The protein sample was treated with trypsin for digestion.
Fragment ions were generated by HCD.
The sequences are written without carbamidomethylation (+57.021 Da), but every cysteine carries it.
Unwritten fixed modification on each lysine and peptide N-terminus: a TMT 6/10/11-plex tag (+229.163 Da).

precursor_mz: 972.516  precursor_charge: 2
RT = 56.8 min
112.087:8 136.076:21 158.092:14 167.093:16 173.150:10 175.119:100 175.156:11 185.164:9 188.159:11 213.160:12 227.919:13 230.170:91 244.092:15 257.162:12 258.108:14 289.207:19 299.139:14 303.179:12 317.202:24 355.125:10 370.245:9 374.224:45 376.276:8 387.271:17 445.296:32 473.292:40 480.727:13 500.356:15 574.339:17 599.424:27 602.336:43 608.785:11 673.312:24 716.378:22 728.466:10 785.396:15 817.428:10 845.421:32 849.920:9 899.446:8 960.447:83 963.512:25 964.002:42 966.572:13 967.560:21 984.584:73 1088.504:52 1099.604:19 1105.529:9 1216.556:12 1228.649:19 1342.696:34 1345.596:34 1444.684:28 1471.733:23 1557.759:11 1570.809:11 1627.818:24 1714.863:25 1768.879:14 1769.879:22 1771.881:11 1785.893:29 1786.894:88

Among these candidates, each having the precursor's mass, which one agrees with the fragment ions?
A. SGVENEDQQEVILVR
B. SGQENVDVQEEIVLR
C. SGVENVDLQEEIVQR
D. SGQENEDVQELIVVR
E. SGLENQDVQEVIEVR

It's A: SGVENEDQQEVILVR. Match counts for b and y ions: 24 for A, 10 for B, 13 for C, 11 for D and 6 for E.

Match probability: 0.99
What each peak is:
112.087	R-NH3 immonium
158.092	y1-NH3
175.119	y1
185.164	internal VI-CO
213.160	internal VI
230.170	cleaved tag
244.092	internal EN
257.162	y2-NH3
258.108	internal QE
289.207	a1
317.202	b1
370.245	y3-NH3
374.224	b2
387.271	y3
445.296	a3
473.292	b3
500.356	y4
574.339	a4
599.424	y5
602.336	b4
716.378	b5
728.466	y6
817.428	a6
845.421	b6
960.447	b7
963.512	precursor-H2O 2+
964.002	precursor-NH3 2+
966.572	y8-H2O
967.560	y8-NH3
984.584	y8
1088.504	b8
1099.604	y9
1216.556	b9
1228.649	y10
1342.696	y11
1345.596	b10
1444.684	b11
1471.733	y12
1557.759	b12
1570.809	y13
1627.818	y14